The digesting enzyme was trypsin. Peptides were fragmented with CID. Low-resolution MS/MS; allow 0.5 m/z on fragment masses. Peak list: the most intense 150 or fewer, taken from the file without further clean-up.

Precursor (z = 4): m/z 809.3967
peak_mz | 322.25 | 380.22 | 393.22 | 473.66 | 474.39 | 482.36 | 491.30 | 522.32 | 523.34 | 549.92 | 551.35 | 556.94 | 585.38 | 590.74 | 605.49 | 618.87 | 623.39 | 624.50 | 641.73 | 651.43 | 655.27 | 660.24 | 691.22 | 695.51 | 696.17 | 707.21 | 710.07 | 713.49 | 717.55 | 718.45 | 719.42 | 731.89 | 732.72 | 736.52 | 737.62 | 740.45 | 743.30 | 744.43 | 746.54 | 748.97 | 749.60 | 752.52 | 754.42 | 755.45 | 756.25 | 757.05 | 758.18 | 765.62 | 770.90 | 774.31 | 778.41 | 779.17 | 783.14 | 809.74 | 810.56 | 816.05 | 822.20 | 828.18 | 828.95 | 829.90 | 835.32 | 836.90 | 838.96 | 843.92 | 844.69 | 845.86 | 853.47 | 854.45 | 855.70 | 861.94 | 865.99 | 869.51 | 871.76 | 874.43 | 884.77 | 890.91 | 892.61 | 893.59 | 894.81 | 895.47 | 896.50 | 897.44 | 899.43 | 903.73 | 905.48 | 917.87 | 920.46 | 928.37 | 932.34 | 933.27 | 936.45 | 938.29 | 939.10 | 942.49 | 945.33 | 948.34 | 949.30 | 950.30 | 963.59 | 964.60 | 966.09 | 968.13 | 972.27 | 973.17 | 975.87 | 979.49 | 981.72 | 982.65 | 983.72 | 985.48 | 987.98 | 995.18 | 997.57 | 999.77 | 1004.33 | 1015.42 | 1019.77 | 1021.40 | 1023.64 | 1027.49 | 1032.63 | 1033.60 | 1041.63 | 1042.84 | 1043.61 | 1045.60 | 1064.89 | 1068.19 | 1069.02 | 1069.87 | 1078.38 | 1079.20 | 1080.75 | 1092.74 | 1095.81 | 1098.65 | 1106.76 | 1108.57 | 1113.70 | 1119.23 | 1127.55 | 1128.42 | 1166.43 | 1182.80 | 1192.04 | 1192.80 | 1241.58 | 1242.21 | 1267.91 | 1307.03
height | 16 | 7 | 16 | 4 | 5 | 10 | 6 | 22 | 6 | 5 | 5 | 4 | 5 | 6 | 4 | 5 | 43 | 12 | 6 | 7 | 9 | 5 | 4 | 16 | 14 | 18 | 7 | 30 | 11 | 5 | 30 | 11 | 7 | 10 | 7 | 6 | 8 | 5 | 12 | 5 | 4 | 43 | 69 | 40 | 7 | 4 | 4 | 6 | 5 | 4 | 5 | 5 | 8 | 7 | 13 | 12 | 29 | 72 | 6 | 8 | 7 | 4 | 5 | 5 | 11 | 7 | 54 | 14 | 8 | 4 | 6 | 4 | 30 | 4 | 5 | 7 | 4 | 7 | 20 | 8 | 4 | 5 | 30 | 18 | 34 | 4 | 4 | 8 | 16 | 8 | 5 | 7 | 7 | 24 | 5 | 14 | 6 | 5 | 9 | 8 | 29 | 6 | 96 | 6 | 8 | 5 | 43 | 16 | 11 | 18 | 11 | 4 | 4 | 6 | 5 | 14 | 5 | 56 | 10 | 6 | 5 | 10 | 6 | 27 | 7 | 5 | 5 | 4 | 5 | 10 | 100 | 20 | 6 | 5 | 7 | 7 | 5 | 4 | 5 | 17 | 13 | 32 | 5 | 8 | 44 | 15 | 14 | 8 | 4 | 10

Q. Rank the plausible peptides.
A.
#1 EYPGAHTATIKYTSALTYDAVQVMTEAFR (secure, 99%)

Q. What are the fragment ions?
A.
- 322.25: y2
- 393.22: y3
- 522.32: y4
- 523.34: y4 isotope
- 623.39: y5
- 624.50: y5 isotope
- 655.27: b6
- 717.55: b13²⁺
- 719.42: b20³⁺
- 754.42: y6
- 755.45: y6 isotope
- 828.18: b23³⁺
- 853.47: y7
- 854.45: y7 isotope
- 871.76: b24³⁺
- 903.73: b17²⁺
- 905.48: b25³⁺
- 928.37: b9
- 972.27: b27³⁺
- 981.72: y27³⁺ or y8
- 1033.60: y18²⁺ or b19-H2O²⁺
- 1041.63: b10
- 1042.84: b19²⁺
- 1078.38: b20²⁺
- 1127.55: b21²⁺
- 1182.80: b22-H2O²⁺
- 1192.04: b22²⁺
- 1307.03: b24²⁺

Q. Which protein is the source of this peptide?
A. Glutamate receptor 2 (Gria2, P23819, Mus musculus), residues 284 to 312 (not unique: other genes encoding it, 1).

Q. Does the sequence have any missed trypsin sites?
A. Total missed: 1 (after K11).

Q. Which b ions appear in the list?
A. b6, b9, b10, b13, b17, b19, b20, b21, b22, b23, b24, b25 and b27.